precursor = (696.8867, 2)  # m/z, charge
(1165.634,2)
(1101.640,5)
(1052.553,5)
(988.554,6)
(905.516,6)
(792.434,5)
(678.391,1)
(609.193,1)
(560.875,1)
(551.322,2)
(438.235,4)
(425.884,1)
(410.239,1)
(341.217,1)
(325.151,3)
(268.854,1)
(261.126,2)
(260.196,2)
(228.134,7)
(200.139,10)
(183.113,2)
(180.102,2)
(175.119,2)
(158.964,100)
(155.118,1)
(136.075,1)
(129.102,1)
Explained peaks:
mz,ion
136.075,imm Y
175.119,y1
200.139,a2
228.134,b2
341.217,b3
678.391,y5
792.434,y6
905.516,y7
988.554,y8-CH4SO
1052.553,y8
1101.640,y9-CH4SO
1165.634,y9
Top hit: NIIM(+15.99)INNYLIR
Est. probability: 0.99
Modifications: oxidation on M4 | Elemental formula: C62H105N17O17S | Monoisotopic mass: 1391.7595 Da | Matched intensity: 30% | Cleavages seen: 6 of 10 | Protein: Uncharacterized protein (NCAV_0582, A0A2K5AQ74) | Position in protein: 220-230 | Observed mass: 1391.759 Da

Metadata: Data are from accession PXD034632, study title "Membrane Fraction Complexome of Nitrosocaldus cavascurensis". Sample from Candidatus Nitrosocaldus cavascurensis. The study investigates the subunit composition of the archaeal ammonia monooxygenase (AMO) complex using blue-native PAGE complexome profiling of membrane protein complexes. This dataset covers the thermophilic ammonia-oxidizing archaeon Nitrosocaldus cavascurensis, grown as a bioreactor batch culture; selected gel bands from one membrane preparation were analysed by mass spectrometry. Recorded for this sample: material: cell membrane fraction; medium: freshwater medium with 1 mM ammonium chloride and 1 mM pyruvate; setting: bioreactor batch culture at 68 °C, pH 7.0; extract: n-dodecyl-beta-D-maltoside solubilized membrane proteins, blue-native PAGE gel bands. For digestion, trypsin was used. Acquired on Q Exactive HF. Processing: isotope clusters collapsed and converted to charge 1; other peaks left as measured.